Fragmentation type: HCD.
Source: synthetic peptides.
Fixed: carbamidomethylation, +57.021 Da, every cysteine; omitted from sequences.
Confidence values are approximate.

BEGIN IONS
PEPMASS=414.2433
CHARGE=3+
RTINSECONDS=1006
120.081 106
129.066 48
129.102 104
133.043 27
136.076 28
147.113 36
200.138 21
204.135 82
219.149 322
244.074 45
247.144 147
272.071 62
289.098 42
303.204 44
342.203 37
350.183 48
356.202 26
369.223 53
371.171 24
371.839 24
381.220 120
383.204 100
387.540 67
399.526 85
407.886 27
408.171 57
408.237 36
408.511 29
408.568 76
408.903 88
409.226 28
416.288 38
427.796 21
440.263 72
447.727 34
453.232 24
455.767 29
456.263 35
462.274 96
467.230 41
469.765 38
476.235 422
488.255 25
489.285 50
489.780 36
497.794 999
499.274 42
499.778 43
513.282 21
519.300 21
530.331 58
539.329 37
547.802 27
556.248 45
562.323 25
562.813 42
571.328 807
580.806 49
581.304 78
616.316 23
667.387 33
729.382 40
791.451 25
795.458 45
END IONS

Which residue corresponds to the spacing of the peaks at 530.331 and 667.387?
The spacing of 137.056 matches histidine (H), whose residue mass is 137.059.

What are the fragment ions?
y1 at 147.113; y2 at 204.135; y3 at 303.204; y4 at 416.288; y5 at 530.331; y6 at 667.387; y7 at 795.458; y8^2 at 462.274; y9^2 at 497.794; y10^2 at 571.328; y10^3 at 381.220; b2 at 247.144; b6^2 at 356.202; b8^2 at 469.765; b9^2 at 519.300; y1-18 at 129.102; y9-17^2 at 489.285; y10-17^2 at 562.813; a2 at 219.149; precursor-18^3 at 408.237; precursor-17^3 at 408.568; internal-AK at 200.138; imm. F at 120.081; precursor-17^3 iso1 at 408.903

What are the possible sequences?
1) VFAKQHNLVGK 99%